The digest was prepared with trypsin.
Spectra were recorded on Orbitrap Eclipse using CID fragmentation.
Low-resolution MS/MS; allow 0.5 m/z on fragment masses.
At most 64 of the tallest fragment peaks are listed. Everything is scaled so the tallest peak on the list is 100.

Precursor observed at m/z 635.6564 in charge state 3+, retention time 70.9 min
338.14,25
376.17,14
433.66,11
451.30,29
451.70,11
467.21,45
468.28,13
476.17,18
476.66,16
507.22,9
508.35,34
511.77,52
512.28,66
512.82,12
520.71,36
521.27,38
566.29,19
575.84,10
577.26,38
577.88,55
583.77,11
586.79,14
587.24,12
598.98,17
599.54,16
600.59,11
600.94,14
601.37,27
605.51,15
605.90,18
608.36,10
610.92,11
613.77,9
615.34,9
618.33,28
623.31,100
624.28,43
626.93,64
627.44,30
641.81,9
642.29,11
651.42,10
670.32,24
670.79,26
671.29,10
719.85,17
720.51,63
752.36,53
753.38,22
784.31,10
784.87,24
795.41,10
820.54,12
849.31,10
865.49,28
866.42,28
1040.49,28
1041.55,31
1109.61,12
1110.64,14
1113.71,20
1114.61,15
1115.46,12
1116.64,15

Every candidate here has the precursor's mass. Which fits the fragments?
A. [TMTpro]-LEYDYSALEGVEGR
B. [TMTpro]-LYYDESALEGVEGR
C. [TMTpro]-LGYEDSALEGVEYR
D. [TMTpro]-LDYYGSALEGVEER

The peptide is [TMTpro]-LGYEDSALEGVEYR (C). The number of matched b and y ions is 0 for A, 0 for B, 9 for C and 3 for D.

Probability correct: 0.99
Matched peaks:
| m/z | ion |
|---|---|
| 338.14 | y2 |
| 467.21 | y3 |
| 468.28 | y3 isotope |
| 512.28 | y9(2+) |
| 520.71 | b7(2+) |
| 566.29 | y4 |
| 577.26 | b8(2+) |
| 623.31 | y5 |
| 624.28 | y5 isotope |
| 642.29 | b9(2+) |
| 670.79 | b10(2+) |
| 719.85 | b11(2+) |
| 752.36 | y6 |
| 753.38 | y6 isotope |
| 784.87 | b12(2+) |
| 865.49 | y7 |
| 1040.49 | b7 |